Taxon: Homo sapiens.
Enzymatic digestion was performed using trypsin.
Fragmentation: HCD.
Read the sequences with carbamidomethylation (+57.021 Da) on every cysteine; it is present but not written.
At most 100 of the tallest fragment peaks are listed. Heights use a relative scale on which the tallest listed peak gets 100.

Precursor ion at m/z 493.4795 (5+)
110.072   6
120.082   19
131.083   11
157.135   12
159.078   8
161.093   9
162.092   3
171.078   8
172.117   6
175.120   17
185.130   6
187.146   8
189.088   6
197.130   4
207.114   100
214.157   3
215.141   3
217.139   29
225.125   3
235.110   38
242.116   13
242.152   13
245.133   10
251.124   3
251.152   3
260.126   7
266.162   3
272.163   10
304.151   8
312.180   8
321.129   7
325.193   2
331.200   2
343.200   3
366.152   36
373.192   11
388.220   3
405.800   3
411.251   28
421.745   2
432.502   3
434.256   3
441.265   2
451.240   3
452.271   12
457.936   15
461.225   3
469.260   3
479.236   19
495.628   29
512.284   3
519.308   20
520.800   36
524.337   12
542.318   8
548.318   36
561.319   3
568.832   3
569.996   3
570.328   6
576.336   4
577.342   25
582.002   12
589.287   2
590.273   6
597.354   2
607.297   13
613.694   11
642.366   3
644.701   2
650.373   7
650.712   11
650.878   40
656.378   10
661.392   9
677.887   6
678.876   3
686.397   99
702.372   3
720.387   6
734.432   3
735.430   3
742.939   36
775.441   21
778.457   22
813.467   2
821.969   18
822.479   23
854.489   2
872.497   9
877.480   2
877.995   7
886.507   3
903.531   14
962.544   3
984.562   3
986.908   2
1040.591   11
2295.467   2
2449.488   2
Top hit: SFMLQLTSAIAFLHKNHIVHR
Conf.: 99%
Calculated mass: 2462.3369 Da; Precursor mass error: +9.8 ppm; Bonds covered: 19 of 20; Source protein: Serine/threonine-protein kinase 35 (STK35, Q8TDR2); Neutral mass: 2462.361 Da
Matched peaks:
| m/z | ion |
|---|---|
| 175.12 | y1 |
| 312.18 | y2 |
| 411.25 | y3 |
| 524.34 | y4 |
| 661.39 | y5 |
| 331.20 | y5++ |
| 775.44 | y6 |
| 388.22 | y6++ |
| 903.53 | y7 |
| 452.27 | y7++ |
| 1040.59 | y8 |
| 520.80 | y8++ |
| 577.34 | y9++ |
| 650.88 | y10++ |
| 434.26 | y10+++ |
| 686.40 | y11++ |
| 457.94 | y11+++ |
| 742.94 | y12++ |
| 495.63 | y12+++ |
| 778.46 | y13++ |
| 519.31 | y13+++ |
| 821.97 | y14++ |
| 548.32 | y14+++ |
| 872.50 | y15++ |
| 582.00 | y15+++ |
| 235.11 | b2 |
| 366.15 | b3 |
| 479.24 | b4 |
| 607.30 | b5 |
| 720.39 | b6 |
| 886.51 | y7-NH3 |
| 512.28 | y8-NH3++ |
| 568.83 | y9-NH3++ |
| 642.37 | y10-NH3++ |
| 677.89 | y11-NH3++ |
| 734.43 | y12-NH3++ |
| 813.47 | y14-NH3++ |
| 984.56 | y17-NH3++ |
| 461.23 | b4-H2O |
| 589.29 | b5-H2O |
| 590.27 | b5-NH3 |
| 702.37 | b6-H2O |
| 207.11 | a2 |
| 451.24 | a4 |
| 131.08 | int. SA-CO |
| 157.14 | int. AI-CO |
| 159.08 | int. SA |
| 161.09 | int. TS-CO |
| 171.08 | int. TS-H2O |
| 185.13 | int. AI |
| 187.15 | int. LT-CO |
| 189.09 | int. TS |
| 197.13 | int. LT-H2O |
| 214.16 | int. LQ-CO |
| 215.14 | int. LT |
| 217.14 | int. ML-CO |
| 242.12 | int. TSA-H2O |
| 242.15 | int. LQ |
| 245.13 | int. ML |
| 251.15 | int. LH |
| 260.13 | int. TSA |
| 266.16 | int. HK |
| 272.16 | int. SAI |
| 343.20 | int. QLT |
| 373.19 | int. MLQ |
| 469.26 | int. AFLH |
| 110.07 | imm(H) |
| 120.08 | imm(F) |